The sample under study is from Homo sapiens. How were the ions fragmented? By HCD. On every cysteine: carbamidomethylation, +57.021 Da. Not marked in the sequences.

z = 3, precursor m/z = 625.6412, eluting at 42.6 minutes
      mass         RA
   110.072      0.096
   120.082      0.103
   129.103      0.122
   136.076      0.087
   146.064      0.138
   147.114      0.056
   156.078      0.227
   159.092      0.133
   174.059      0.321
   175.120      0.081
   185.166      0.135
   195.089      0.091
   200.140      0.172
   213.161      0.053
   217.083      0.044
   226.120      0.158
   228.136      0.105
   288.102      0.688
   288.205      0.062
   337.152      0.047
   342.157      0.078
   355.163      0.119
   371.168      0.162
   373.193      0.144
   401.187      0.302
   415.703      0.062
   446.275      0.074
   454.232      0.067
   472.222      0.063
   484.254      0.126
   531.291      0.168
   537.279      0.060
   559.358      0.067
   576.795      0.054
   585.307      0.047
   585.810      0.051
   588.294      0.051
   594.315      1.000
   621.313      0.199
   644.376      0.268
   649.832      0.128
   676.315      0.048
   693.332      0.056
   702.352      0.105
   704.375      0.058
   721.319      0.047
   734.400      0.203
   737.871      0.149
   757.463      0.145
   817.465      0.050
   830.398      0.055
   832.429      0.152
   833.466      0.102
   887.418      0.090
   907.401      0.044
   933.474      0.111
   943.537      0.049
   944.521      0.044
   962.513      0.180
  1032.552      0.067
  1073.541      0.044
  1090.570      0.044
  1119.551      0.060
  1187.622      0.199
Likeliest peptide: (+42.01)-MNLASEPQEVLHIGSAH - firm, 99%
Modifications: acetylation on the N-terminus | Share of listed intensity explained: 69% | Backbone bonds with an ion: 13 of 16 | Neutral mass: 1873.902 Da
Fragment assignments: 110.072 = immonium H, 146.064 = a1, 156.078 = y1, 174.059 = b1, 185.166 = int(VL-CO), 200.140 = int(NL-CO), 213.161 = int(VL), 217.083 = int(SE), 226.120 = int(PQ), 228.136 = int(NL), 288.102 = b2, 337.152 = int(EPQ-H2O), 355.163 = int(EPQ), 371.168 = y4, 373.193 = a3, 401.187 = b3, 454.232 = int(PQEV), 472.222 = b4, 484.254 = y5, 537.279 = y10-NH3^2+, 585.307 = y11-H2O^2+, 585.810 = y11-H2O^2+ iso1, 594.315 = y11^2+, 621.313 = y6, 649.832 = y12-H2O^2+, 702.352 = y13^2+, 704.375 = int(PQEVLH), 734.400 = y7, 737.871 = y14^2+, 833.466 = y8, 962.513 = y9, 1073.541 = y10-NH3, 1090.570 = y10, 1187.622 = y11